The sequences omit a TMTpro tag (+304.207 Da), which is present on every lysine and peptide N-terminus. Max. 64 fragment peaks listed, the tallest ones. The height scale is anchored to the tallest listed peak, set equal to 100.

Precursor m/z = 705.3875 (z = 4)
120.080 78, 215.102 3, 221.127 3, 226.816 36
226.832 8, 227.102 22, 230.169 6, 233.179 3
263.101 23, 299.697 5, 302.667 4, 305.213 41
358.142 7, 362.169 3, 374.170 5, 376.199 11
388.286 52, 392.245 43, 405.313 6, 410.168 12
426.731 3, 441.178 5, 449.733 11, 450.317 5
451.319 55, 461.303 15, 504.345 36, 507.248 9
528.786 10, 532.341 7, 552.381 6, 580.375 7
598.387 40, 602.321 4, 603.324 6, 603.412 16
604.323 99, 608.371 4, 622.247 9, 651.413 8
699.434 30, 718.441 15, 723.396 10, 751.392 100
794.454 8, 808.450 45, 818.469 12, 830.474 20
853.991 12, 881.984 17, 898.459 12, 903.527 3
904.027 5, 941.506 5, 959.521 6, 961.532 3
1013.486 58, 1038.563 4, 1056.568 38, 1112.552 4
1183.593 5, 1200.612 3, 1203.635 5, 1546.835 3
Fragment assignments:
- y1 +K, 451.319
- y2 +F, 598.387
- y2^2, 299.697
- y3 +T, 699.434
- y4 +M, 830.474
- y5 +E, 959.521
- y6 +P, 1056.568
- y6^2, 528.786
- y7 +F, 1203.635
- y7^2, 602.321
- y8^2 +K, 818.469
- y9^2 +A, 853.991
- y10^2 +V, 903.527
- b1 +S, 392.245
- b3 +PD, 604.323
- b4 +F, 751.392
- b5 +F, 898.459
- b6 +D, 1013.486
- b7 +V, 1112.552
- b8 +A, 1183.593
- b9^2 +K, 808.450
- b10^2 +F, 881.984
- y2-H2O, 580.375
- y5-H2O, 941.506
- y6-H2O, 1038.563
- a2, 461.303
- a4, 723.396
- internal-DV, 215.102
- internal-PE, 227.102
- internal-DF, 263.101
- internal-PEM, 358.142
- internal-FDV, 362.169
- internal-FPE, 374.170
- internal-DFF, 410.168
- internal-AK, 504.345
- internal-VAK, 603.412
- internal-PDFFD, 622.247
- internal-AKF, 651.413
- internal-DVAK, 718.441
- imm. F, 120.080
- whole tag, 305.213
- y10^2+i, 904.027
Putative IDs:
#1 SPDFFDVAKFPEMTFK: 0.99
Mods: only the fixed ones; Monoisotopic mass: 2817.5233 Da; Intensity explained: 82%; Bond coverage: 14 of 15; Organism: Bdellovibrio bacteriovorus; Neutral mass: 2817.521 Da; Residues whose order the peaks leave open: P2-D3

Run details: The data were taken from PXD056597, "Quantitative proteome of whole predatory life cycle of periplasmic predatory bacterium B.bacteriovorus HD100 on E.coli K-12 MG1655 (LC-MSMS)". This sample is of Bdellovibrio bacteriovorus HD100 origin. Recorded for this sample: strain: HD100 and K-12 MG1655; material: cell pellet; genotype: wild type; medium: Ca/HEPES buffer. The proteins were cleaved with trypsin. Acquired on Orbitrap Fusion Lumos.